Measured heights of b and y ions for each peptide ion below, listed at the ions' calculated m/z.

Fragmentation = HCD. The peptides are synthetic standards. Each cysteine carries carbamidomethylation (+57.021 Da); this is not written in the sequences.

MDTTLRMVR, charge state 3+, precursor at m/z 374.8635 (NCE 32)
175.119;50% y1
247.075;4% b2
274.187;5% y2
281.168;4% y4^2
337.710;9% y5^2
388.234;16% y6^2
405.228;16% y3
438.758;80% y7^2
496.271;100% y8^2
674.413;4% y5
718.355;4% b6

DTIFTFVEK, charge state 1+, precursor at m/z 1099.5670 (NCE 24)
276.155;10% y2
330.166;12% b3
375.224;44% y3
477.234;26% b4
522.292;59% y4
578.282;47% b5
623.340;60% y5
725.350;67% b6
770.408;56% y6
824.419;100% b7
883.492;15% y7
953.461;46% b8
984.540;41% y8

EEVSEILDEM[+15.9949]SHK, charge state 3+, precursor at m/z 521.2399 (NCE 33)
147.113;17% y1
259.092;31% b2
284.172;13% y2
324.145;5% y5^2
358.161;6% b3
371.204;15% y3
381.658;12% y6^2
438.200;44% y7^2
445.193;3% b4
494.742;59% y8^2
518.239;19% y4
559.263;22% y9^2
574.235;5% b5
602.779;99% y10^2
647.282;30% y5
652.314;20% y11^2
687.320;3% b6
716.835;1% y12^2
762.309;100% y6
875.393;89% y7
988.477;24% y8
1117.519;4% y9
1204.551;3% y10

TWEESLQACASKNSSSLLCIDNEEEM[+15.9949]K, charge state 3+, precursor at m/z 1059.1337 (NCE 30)
147.113;7% y1
288.134;100% b2
294.148;27% y2
417.177;33% b3
423.191;16% y3
546.219;14% b4
552.233;18% y4
592.234;4% y9^2
633.251;9% b5
681.276;11% y5
746.336;10% b6
795.319;33% y6
796.854;4% b14^2
874.394;9% b7
910.346;53% y7
945.431;12% b8
956.935;3% y16^2
1023.430;32% y8
1115.985;6% y19^2
1151.503;16% y20^2
1183.461;71% y9
1215.533;10% y21^2
1272.075;9% y22^2
1296.545;30% y10
1315.591;9% y23^2
1380.112;9% y24^2
1409.629;8% y11
1444.633;10% y25^2
1496.661;8% y12

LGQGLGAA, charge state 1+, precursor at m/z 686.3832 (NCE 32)
161.092;13% y2
171.113;27% b2
218.114;21% y3
299.171;100% b3
331.198;14% y4
356.193;100% b4
388.219;17% y5
469.277;28% b5
516.278;13% y6
573.299;10% y7
597.336;20% b7

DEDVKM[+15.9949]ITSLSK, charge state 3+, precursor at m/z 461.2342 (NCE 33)
147.113;100% y1
234.145;52% y2
245.077;33% b2
268.158;2% y5^2
347.229;10% y3
360.104;16% b3
434.261;33% y4
459.172;5% b4
462.265;35% y8^2
511.799;12% y9^2
535.309;31% y5
569.313;26% y10^2
648.393;13% y6
734.303;8% b6
795.428;11% y7

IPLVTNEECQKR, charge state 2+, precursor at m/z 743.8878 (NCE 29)
175.119;17% y1
211.144;33% b2
324.228;12% b3
423.297;6% b4
532.743;8% y8^2
582.277;15% y9^2
591.303;3% y4
638.819;9% y10^2
687.346;100% y11^2
720.346;10% y5
849.388;7% y6
963.431;20% y7
1064.479;61% y8
1163.547;29% y9
1276.631;24% y10
1312.657;2% b11
1373.684;6% y11

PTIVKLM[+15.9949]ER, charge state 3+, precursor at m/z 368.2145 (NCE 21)
175.119;2% y1
199.108;11% b2
282.644;3% y4^2
304.162;2% y2
312.192;3% b3
326.723;2% b6^2
346.692;12% y5^2
396.226;27% y6^2
411.260;2% b4
451.197;7% y3
452.768;52% y7^2
503.292;100% y8^2
564.281;13% y4
692.376;15% y5
791.444;10% y6

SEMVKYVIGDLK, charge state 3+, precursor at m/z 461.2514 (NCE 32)
147.113;47% y1
217.082;72% b2
260.197;100% y2
273.168;3% y5^2
348.122;23% b3
375.224;7% y3
432.245;61% y4
447.191;14% b4
468.282;23% y8^2
504.265;5% b9^2
517.816;6% y9^2
545.329;66% y5
575.286;5% b5
583.336;15% y10^2
644.398;32% y6
647.857;3% y11^2
738.349;27% b6
807.461;48% y7
837.417;11% b7
935.556;22% y8
1034.625;4% y9

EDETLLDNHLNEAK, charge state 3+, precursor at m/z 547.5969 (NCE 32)
147.113;18% y1
218.150;37% y2
245.077;14% b2
347.193;4% y3
356.193;9% y6^2
374.119;2% b3
413.214;26% y7^2
461.235;18% y4
470.728;47% y8^2
527.270;100% y9^2
574.320;19% y5
583.812;46% y10^2
634.336;22% y11^2
698.857;5% y12^2
711.378;10% y6
756.370;2% y13^2
825.421;10% y7
940.448;21% y8
1053.532;12% y9
1166.616;2% y10